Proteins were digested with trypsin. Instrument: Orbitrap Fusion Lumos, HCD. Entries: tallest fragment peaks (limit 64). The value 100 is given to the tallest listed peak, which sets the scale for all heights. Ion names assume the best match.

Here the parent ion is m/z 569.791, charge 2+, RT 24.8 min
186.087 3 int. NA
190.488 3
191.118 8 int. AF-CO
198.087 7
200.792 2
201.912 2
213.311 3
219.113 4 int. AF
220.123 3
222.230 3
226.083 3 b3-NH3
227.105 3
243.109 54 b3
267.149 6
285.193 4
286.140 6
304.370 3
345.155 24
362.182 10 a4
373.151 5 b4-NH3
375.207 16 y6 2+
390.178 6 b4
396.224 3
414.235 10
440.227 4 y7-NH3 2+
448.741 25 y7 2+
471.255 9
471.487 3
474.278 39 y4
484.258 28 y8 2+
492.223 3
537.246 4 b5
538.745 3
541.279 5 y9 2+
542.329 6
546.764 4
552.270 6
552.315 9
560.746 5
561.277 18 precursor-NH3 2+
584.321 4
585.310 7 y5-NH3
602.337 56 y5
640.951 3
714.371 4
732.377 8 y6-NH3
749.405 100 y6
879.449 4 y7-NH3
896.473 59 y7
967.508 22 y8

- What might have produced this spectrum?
  GNAFFQGNKR
How sure: confident